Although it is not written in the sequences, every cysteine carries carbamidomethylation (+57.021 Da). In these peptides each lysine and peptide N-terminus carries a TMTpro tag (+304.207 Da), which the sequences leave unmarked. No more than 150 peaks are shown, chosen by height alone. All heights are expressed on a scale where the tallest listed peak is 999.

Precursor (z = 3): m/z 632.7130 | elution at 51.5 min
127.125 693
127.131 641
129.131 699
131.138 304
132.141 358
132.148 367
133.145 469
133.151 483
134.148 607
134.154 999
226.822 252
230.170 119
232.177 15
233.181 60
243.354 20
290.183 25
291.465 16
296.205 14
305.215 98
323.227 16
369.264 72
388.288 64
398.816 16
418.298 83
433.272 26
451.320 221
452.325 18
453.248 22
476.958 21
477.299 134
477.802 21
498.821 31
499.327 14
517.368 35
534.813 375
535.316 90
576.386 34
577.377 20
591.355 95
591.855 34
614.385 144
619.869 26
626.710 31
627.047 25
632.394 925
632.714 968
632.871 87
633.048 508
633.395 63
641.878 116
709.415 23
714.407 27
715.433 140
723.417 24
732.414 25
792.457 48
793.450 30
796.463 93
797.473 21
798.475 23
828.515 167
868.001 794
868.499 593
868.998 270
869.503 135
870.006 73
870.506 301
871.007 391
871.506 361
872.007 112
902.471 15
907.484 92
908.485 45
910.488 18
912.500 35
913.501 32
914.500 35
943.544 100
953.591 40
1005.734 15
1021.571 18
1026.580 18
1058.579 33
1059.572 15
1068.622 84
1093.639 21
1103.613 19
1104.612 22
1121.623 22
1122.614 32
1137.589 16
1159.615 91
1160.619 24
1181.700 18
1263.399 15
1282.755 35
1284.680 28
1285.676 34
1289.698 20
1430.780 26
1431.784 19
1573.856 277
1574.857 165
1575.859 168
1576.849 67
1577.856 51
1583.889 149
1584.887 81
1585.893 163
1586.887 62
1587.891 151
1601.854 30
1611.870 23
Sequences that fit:
1) KTDDLTYK - 0.99
Elemental formula: C67[13C]21H145N13[15N]6O25
Calculated mass: 1895.1186 Da
Intensity explained: 56%
Bonds covered: 7 of 7
Protein: Undecaprenyl-diphosphatase (uppP, P60936)
Location: 130-137
Residues the ladder does not order: none
Annotated peaks: 134.154 is tag reporter | 632.714 is precursor(3+) | 129.131 is tag reporter | 127.125 is tag reporter | 127.131 is tag reporter | 134.148 is tag reporter | 633.048 is precursor(3+) 13C | 133.151 is tag reporter | 133.145 is tag reporter | 534.813 is b4(2+) | 132.148 is tag reporter | 132.141 is tag reporter | 131.138 is tag reporter | 451.320 is y1 | 828.515 is y4 | 614.385 is y2 | 715.433 is y3 | 477.299 is b3(2+) | 641.878 is b6(2+) | 943.544 is y5 | 305.215 is tag ion | 591.355 is b5(2+) | 1159.615 is y7 | 535.316 is b4(2+) 13C | 1068.622 is b4 | 369.264 is b1(2+) | 953.591 is b3 | 1282.755 is b6 | 591.855 is b5(2+) 13C | 1058.579 is y6 | 626.710 is precursor-H2O(3+) | 714.407 is b7-H2O(2+) | 627.047 is precursor-H2O(3+) 13C | 1160.619 is y7 13C | 723.417 is b7(2+) | 477.802 is b3(2+) 13C | 1181.700 is b5 | 452.325 is y1 13C

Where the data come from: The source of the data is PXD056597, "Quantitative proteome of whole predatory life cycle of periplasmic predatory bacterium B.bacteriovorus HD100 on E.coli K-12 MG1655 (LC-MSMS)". The sample material stems from Bdellovibrio bacteriovorus HD100. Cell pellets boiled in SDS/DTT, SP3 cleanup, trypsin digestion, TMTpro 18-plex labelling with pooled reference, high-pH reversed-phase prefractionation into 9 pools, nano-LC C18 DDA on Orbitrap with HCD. Conditions of this sample: strain: HD100 and K-12 MG1655; material: cell pellet; genotype: wild type; medium: Ca/HEPES buffer. The digest was prepared with trypsin. MS used: Orbitrap Fusion Lumos.